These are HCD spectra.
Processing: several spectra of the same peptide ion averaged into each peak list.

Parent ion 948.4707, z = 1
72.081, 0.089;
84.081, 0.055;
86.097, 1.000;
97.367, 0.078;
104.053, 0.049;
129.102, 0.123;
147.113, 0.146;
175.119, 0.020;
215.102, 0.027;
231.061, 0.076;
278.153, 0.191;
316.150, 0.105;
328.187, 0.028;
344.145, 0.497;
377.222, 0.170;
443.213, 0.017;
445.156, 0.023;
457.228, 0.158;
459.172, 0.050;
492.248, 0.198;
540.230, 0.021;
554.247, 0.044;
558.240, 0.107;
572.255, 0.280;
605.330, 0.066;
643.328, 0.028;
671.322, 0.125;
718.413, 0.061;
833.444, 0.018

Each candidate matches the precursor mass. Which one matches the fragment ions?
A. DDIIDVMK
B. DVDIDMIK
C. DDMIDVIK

It's A: DDIIDVMK. Matches (b and y ions) = 12 for A, 5 for B and 4 for C.

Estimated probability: 99%
Peak labels:
| m/z | ion |
|---|---|
| 86.097 | imm. L/I |
| 344.145 | b3+ |
| 572.255 | b5+ |
| 492.248 | y4+ |
| 278.153 | y2+ |
| 377.222 | y3+ |
| 457.228 | b4+ |
| 147.113 | y1+ |
| 671.322 | b6+ |
| 129.102 | y1-H2O+ |
| 316.150 | a3+ |
| 72.081 | imm. V |
| 231.061 | b2+ |
| 605.330 | y5+ |
| 718.413 | y6+ |
| 84.081 | imm. K-NH3 |
| 104.053 | imm. M |
| 554.247 | b5-H2O+ |
| 328.187 | int IDV |
| 643.328 | a6+ |
| 215.102 | int DV |
| 833.444 | y7+ |